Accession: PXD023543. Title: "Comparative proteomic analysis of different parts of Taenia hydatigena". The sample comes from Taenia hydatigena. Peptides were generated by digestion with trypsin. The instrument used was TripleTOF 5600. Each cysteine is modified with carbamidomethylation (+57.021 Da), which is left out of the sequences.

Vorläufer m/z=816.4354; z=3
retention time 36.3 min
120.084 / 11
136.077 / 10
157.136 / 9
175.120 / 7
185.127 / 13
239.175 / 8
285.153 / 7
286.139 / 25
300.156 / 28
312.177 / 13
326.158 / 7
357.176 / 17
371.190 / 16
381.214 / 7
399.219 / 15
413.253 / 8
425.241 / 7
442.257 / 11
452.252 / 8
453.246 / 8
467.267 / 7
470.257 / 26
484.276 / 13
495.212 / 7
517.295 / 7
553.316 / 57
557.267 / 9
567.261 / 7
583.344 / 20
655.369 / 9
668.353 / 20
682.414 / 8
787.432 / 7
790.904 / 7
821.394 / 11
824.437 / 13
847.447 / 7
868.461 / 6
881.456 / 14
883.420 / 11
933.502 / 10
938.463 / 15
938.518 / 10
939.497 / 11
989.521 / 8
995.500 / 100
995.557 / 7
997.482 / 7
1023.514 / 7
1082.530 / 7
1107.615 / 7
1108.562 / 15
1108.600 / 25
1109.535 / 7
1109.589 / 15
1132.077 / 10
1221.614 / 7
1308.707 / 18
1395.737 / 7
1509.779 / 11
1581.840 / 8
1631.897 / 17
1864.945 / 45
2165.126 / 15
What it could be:
1) LAVDAIVNAANSSLLGGGGVDGAIHR (0.99)
Molecular formula: C104H175N33O35
Precursor mass error: -3.5 ppm
Backbone bonds with an ion: 18 of 25
Measured neutral mass: 2446.284 Da
Residues whose order the peaks leave open: L1-A2, V3-D4, N8-A9, S13-L14, G19-V20, G22-I24
Peak labels: 157.136 a2, 175.120 y1, 185.127 b2, 285.153 int VNA, 286.139 int AVD, 300.156 int DAI, 312.177 y2, 326.158 y6-NH3²⁺, 357.176 int AVDA, 381.214 b4-H2O, 399.219 b4, 452.252 b5-H2O, 470.257 b5, 553.316 y5, 583.344 b6, 668.353 y6, 682.414 b7, 790.904 y17²⁺, 824.437 y8, 881.456 y9, 938.463 y10, 938.518 b10, 989.521 y21²⁺, 995.500 y11, 1108.600 y12, 1132.077 y24²⁺, 1308.707 y14, 1395.737 y15, 1509.779 y16, 1864.945 y20